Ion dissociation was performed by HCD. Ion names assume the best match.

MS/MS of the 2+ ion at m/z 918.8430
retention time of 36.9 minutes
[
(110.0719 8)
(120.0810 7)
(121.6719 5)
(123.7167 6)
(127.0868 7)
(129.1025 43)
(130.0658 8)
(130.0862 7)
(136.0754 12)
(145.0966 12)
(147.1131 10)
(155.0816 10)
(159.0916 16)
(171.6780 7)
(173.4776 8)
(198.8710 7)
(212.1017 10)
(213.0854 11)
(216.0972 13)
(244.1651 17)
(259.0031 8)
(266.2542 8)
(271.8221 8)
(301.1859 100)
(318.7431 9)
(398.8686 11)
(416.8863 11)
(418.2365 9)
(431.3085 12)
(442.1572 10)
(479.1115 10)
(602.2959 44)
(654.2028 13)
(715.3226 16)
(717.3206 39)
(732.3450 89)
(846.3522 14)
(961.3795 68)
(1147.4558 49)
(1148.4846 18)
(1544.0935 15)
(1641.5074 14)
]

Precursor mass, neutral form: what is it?
By the relation M = (m/z − 1.00728) × 2, M is 1835.671 Da.

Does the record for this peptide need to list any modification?
No modifications to list.

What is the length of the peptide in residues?
16 residues in total.

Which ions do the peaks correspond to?
301.1859 → y3
961.3795 → y8
1147.4558 → y9
602.2959 → y5
129.1025 → y1-H2O
717.3206 → y6
244.1651 → y2
159.0916 → imm. W
846.3522 → y7
145.0966 → a2
442.1572 → b5-H2O
212.1017 → b3-H2O
147.1131 → y1
155.0816 → b2-H2O
130.0862 → y1-NH3

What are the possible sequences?
ATGDDDDWDEDWDGPK
Confidence: 99%

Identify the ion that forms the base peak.
The annotation at m/z 301.1859 is y3, which stands for the last 3 residues (GPK), charge 1+.

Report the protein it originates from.
Sorting nexin-9 (SNX9, Q9Y5X1), residues 158 to 173.